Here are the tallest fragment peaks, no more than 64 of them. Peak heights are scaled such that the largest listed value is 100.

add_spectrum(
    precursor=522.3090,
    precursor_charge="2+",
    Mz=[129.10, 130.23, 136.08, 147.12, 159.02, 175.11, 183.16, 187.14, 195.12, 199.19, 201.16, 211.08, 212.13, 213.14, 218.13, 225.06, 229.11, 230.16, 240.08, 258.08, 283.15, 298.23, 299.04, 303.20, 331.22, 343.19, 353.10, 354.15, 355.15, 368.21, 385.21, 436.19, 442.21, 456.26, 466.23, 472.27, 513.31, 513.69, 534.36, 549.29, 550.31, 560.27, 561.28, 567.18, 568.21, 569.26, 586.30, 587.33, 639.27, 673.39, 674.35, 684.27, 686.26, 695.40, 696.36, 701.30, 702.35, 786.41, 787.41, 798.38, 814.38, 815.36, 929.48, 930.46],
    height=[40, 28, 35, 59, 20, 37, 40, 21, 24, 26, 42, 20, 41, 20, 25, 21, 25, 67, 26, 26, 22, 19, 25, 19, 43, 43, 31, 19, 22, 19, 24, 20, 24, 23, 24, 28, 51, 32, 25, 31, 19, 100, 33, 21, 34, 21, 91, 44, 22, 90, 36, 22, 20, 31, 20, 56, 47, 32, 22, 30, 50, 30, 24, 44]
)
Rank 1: QEILTQLAK [secure, 99%]
Modifications: none
Molecular formula: C46H82N12O15
Error: +1.1 ppm
Share of listed intensity explained: 36%
Backbone bonds with an ion: 6 of 8
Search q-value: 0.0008
Taxon: Trichodesmium erythraeum
Neutral mass: 1042.603 Da
Interpreted peaks:
y(1) 147.12
y(2) 218.13
y(3) 331.22
y(5) 560.27
y(6) 673.39
y(7) 786.41
b(2) 258.08
y(1)-H2O 129.10
y(4)-NH3 442.21
b(2)-H2O 240.08
b(3)-H2O 353.10
b(4)-H2O 466.23
a(3) 343.19
a(4) 456.26
a(2) or y(4)++ 230.16
parent-H2O++ 513.31
y(5) 13C 561.28
y(6) 13C 674.35

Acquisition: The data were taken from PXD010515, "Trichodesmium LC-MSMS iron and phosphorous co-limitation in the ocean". Sample organism: Trichodesmium erythraeum IMS101. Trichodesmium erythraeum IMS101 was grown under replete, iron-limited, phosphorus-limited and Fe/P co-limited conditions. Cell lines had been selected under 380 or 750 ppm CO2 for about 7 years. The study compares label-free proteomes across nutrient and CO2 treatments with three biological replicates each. Sample details: strain: IMS101. The proteins had been digested by trypsin. What were the spectra measured on? Orbitrap Fusion. Fragment m/z values are accurate only to about 0.5.